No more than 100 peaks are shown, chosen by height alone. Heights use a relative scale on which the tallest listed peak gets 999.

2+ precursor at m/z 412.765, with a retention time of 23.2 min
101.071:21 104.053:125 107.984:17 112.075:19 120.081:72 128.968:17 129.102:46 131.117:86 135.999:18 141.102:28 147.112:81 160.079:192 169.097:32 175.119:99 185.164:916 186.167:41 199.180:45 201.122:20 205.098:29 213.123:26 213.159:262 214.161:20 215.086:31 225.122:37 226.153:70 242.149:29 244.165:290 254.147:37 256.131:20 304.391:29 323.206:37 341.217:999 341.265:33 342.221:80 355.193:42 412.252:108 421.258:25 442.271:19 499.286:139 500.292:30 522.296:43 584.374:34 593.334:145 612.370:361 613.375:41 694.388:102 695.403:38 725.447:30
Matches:
1. VIISAPPK (prob. 98%)
Share of listed intensity explained: 70% | Order not fixed by the main ion series: S4-A5
Labelled peaks: y1-H2O = 129.10 | AP-CO internal = 141.10 | y1 = 147.11 | AP internal = 169.10 | a2 = 185.16 | a2 M+1 = 186.17 | IS internal = 201.12 | b2 = 213.16 | b2 M+1 = 214.16 | y2-H2O = 226.15 | y2 = 244.17 | SAP internal = 256.13 | y3-H2O = 323.21 | y3 = 341.22 | y3 M+1 = 342.22 | y5 = 499.29 | y5 M+1 = 500.29 | y6 = 612.37 | y6 M+1 = 613.38 | y7 = 725.45

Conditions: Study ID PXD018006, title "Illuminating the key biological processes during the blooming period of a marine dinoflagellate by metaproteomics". The sample is from Prorocentrum donghaiense. The sample: material: cells (field phytoplankton); setting: coastal sea, dinoflagellate bloom area; extract: tryptic peptides, high-pH reversed-phase fraction. The digest was prepared with trypsin. Mass spectrometer Q Exactive HF, fragmentation HCD.